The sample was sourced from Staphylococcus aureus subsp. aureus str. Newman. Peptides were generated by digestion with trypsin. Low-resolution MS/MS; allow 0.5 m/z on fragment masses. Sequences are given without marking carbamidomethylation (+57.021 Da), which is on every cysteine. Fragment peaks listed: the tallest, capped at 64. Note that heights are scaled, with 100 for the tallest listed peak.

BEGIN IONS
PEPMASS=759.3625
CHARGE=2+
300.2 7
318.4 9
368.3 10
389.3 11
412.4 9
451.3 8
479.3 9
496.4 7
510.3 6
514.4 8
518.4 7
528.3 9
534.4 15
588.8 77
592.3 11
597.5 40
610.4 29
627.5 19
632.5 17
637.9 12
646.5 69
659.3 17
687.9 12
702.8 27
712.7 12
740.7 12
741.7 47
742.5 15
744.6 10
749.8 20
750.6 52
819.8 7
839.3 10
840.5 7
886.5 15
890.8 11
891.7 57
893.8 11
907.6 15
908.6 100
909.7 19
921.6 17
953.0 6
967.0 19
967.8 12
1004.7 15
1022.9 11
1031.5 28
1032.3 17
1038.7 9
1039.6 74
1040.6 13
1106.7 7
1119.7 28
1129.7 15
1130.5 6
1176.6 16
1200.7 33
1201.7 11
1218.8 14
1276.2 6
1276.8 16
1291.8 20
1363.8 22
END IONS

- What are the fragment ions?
  908.6 -> y7, 588.8 -> y9++, 1039.6 -> y8, 646.5 -> y10++, 750.6 -> prec-H2O++, 1200.7 -> b10, 610.4 -> b5, 1363.8 -> b11, 1291.8 -> y10, 909.7 -> y7 13C, 632.5 -> y5, 1176.6 -> y9, 1129.7 -> b9, 886.5 -> b7, 1040.6 -> y8 13C, 1201.7 -> b10 13C, 389.3 -> y3, 479.3 -> b4, 318.4 -> y2, 451.3 -> a4, 518.4 -> y4, 300.2 -> y2-H2O, 1130.5 -> b9 13C

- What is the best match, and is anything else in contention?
  1. LLDHMFENEAYK[Label:13C(6)15N(2)], 0.99

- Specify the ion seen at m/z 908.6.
  The ion at m/z 908.6 is y7, corresponding to the last 7 residues (FENEAYK), charge 1+.

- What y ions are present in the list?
  y2, y3, y4, y5, y7, y8, y9 and y10.

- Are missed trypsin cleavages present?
  Zero missed sites.

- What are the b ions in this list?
  b4, b5, b7, b9, b10 and b11.